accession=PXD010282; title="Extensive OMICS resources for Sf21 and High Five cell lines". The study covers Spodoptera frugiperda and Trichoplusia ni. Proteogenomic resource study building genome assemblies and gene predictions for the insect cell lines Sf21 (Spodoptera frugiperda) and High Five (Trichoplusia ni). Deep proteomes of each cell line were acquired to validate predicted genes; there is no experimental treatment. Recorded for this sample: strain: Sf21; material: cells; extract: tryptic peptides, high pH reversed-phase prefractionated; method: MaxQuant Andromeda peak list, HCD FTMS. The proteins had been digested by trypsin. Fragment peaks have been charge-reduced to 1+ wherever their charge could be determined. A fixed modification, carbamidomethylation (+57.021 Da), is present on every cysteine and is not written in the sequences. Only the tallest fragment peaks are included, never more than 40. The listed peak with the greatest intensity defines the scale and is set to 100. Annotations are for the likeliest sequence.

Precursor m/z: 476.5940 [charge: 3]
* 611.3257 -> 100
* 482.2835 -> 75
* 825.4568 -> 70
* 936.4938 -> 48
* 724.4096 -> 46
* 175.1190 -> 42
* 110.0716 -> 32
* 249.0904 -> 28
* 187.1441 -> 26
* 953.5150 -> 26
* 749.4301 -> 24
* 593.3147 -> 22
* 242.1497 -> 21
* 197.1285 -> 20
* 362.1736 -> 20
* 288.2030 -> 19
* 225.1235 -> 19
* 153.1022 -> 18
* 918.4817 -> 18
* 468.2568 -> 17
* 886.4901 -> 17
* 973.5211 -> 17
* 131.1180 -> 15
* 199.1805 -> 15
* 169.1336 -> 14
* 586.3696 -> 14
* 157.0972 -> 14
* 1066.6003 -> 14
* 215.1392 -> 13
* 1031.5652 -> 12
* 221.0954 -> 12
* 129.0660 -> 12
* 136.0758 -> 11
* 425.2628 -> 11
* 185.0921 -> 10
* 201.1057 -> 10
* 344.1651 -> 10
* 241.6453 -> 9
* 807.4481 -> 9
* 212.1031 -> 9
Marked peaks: {"y1 +R": 175.1190, "y2 +L": 288.2030, "y3 +H": 425.2628, "y4 +G": 482.2835, "y4^2+": 241.6453, "y5 +E": 611.3257, "y6 +L": 724.4096, "y7 +T": 825.4568, "y8 +Q": 953.5150, "y9 +L": 1066.6003, "b2 +M(ox)T": 249.0904, "b3 +I": 362.1736, "y5-H2O": 593.3147, "y7-H2O": 807.4481, "y8-NH3": 936.4938, "y8-H2O^2+": 468.2568, "b2-CH4SO": 185.0921, "b3-H2O": 344.1651, "a2": 221.0954, "int(TI-CO)": 187.1441, "int(TI-H2O)": 197.1285, "int(TI)": 215.1392, "int(LQ)": 242.1497, "immonium H": 110.0716}
Peptide: M(ox)TILQTLEGHLR
Estimated confidence: near certain
Molecular formula: C61H106N18O19S; Precursor mass error: -0.0 ppm; Bond coverage: 10 of 11; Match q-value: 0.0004; Observed mass: 1426.760 Da